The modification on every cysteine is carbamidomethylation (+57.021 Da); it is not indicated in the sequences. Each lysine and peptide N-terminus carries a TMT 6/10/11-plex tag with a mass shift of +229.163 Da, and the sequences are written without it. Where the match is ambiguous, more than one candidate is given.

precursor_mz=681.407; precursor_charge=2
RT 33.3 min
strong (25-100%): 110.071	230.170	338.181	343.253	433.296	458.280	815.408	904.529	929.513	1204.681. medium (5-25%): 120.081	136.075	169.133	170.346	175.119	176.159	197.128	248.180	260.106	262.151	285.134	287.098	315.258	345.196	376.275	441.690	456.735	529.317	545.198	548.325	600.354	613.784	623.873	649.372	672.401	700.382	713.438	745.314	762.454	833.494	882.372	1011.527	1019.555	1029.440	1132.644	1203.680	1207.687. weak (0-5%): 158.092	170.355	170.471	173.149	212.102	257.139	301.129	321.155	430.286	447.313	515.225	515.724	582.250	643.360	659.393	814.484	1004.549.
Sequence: IDAALTDGK (99%)
Molecular formula: C54[13C]8H106N12[15N]2O19
Calculated monoisotopic mass: 1360.7968 Da
Matched intensity: 49%
Bond coverage: 8 of 8
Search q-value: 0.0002
Residues the ladder does not order: none
Peaks accounted for: 230.170: cleaved tag; 315.258: a1+; 343.253: b1+; 376.275: y1+; 430.286: a2+; 433.296: y2+; 458.280: b2+; 529.317: b3+; 548.325: y3+; 600.354: b4+; 649.372: y4+; 672.401: precursor-H2O++; 713.438: b5+; 762.454: y5+; 814.484: b6+; 833.494: y6+; 904.529: y7+; 929.513: b7+; 1019.555: y8+
Likely also present: DIAGGGDPVFHYEDYR/3 at m/z 680.66, with 175.119: y1+; 338.181: y2+; 582.250: y4+; 643.360: b5+; 700.382: b6+; 745.314: y5+; 815.408: b7+; 882.372: y6+; 1011.527: b9+; 1029.440: y7+

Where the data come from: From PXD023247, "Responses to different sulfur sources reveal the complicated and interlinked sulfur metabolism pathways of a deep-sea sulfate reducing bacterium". Species: Oceanidesulfovibrio marinus. Sample conditions: run type: fraction series; strain: CS1; material: cells. Enzyme used for proteolysis: trypsin. Note that the data were acquired on Q Exactive Plus with HCD fragmentation.